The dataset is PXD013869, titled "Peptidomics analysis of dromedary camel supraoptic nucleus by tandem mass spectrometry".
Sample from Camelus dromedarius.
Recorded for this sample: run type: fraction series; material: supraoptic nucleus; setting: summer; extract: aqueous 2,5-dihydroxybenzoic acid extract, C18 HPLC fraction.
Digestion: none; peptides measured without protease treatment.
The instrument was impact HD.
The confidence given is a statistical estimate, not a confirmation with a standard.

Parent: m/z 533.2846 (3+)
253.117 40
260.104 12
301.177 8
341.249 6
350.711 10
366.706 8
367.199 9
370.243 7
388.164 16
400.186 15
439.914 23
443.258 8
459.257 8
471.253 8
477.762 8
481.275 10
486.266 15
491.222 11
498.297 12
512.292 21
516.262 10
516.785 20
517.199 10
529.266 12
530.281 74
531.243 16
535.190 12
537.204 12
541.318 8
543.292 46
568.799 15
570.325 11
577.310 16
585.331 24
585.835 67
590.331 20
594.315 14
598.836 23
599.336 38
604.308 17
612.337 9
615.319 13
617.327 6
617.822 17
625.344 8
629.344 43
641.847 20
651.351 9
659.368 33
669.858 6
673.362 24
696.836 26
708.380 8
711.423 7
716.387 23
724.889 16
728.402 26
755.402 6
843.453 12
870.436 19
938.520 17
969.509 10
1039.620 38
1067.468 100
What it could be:
- MQQKLVDKNIFSF [99%]
Formula: C73H116N18O20S
Calculated monoisotopic mass: 1596.8334 Da
Mass error: -0.9 ppm
Backbone bonds with an ion: 10 of 12
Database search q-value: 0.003
Protein match: Cathepsin D (Cadr_000030493, A0A5N4BY99)
Organism: Camelus dromedarius
Fragment ions:
y2 253.117
b2 260.104
int(QKL) 370.243
b3 388.164
y3 400.186
int(DKNI) 471.253
b8-NH3^2 477.762
b8^2 486.266
b4 516.262
b9^2 543.292
b5 629.344
b11^2 673.362
b12-NH3^2 708.380
y12-H2O^2 724.889
b6 728.402
y6 755.402
b7 843.453
y7 870.436
y8 969.509